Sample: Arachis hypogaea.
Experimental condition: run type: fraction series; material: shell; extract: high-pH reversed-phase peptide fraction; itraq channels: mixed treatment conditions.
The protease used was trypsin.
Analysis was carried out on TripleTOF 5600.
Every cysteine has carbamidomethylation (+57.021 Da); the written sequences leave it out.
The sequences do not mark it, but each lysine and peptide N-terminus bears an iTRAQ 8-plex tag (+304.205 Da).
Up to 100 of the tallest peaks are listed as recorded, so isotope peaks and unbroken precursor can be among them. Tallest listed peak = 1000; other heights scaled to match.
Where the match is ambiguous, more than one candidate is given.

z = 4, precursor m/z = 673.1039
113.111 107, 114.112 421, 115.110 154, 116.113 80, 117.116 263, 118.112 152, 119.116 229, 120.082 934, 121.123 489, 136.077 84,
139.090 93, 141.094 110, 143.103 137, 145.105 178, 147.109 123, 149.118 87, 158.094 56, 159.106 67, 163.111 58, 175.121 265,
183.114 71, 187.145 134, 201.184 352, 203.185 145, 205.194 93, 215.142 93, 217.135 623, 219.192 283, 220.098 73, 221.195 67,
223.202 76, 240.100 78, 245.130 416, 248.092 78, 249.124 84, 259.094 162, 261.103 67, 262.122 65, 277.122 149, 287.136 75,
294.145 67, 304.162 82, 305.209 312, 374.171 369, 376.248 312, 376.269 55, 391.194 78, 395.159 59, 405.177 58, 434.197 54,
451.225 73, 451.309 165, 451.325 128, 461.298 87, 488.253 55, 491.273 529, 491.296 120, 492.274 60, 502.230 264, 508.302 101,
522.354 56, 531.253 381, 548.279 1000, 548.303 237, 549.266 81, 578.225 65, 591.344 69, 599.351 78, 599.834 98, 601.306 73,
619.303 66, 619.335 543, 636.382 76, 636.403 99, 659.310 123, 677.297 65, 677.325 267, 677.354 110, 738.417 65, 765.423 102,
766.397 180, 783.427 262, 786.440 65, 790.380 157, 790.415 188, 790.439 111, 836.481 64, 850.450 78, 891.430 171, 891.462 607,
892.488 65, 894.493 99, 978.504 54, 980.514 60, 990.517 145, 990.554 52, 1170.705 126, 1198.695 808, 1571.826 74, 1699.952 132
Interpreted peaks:
ion	m/z
y1 +R	175.121
y2 +E	304.162
y3 +F	451.225
y4 +P	548.279
y5 +E	677.325
y6 +L	790.415
y7 +T	891.462
y8 +V	990.517
b1 +A	376.248
b2 +D	491.273
b3 +Q	619.335
b4 +F	766.397
b5 +K	1198.695
b8 2+ +PFE	786.440
b9 +Q	1699.952
b9 2+	850.450
y1-NH3	158.094
y2-NH3	287.136
y3-NH3	434.197
y4-NH3	531.253
y5-H2O	659.310
a3	591.344
a5	1170.705
int(PFE)	374.171
int(FEQ)	405.177
int(PFEQ)	502.230
intact tag	305.209
reporter ion	113.111
reporter ion	114.112
reporter ion	115.110
reporter ion	116.113
reporter ion	117.116
reporter ion	118.112
reporter ion	119.116
reporter ion	121.123
b2 isotope	492.274
Peptide matches: {"ADQFKPFEQVTLEPFER": "confident, 99%"}
Modifications: only the fixed ones | Chemical formula: C110[13C]14H189N29[15N]2O35 | Calculated monoisotopic mass: 2688.4373 Da | Precursor error: -18.9 ppm | Explained intensity: 52% | Bond coverage: 14 of 16 | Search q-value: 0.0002 | Measured neutral mass: 2688.386 Da | Stretches of unproven order: P6-E8